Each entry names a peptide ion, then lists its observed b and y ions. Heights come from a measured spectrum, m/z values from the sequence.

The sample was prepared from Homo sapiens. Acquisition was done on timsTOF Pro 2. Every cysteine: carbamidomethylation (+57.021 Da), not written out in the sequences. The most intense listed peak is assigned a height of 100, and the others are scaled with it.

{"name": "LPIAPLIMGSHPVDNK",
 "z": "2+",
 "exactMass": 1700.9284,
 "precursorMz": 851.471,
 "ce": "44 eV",
 "ms2": {"324.228": [66, "b3"], "395.265": [100, "b4"], "475.251": [31, "y4"], "572.304": [80, "y5"], "605.402": [54, "b6"], "853.416": [56, "y8"], "1097.541": [64, "y10"], "1307.678": [95, "y12"]}}

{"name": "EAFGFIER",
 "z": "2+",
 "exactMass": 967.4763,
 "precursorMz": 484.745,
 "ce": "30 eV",
 "ms2": {"304.162": [19, "y2"], "405.177": [25, "b4"], "417.246": [62, "y3"], "564.314": [39, "y4"], "621.336": [100, "y5"], "768.404": [45, "y6"], "839.441": [18, "y7"]}}

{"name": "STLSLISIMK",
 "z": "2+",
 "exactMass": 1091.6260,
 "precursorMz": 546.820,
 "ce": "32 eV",
 "ms2": {"389.203": [4, "b4"], "478.269": [35, "y4"], "591.353": [59, "y5"], "791.470": [100, "y7"], "904.554": [54, "y8"]}}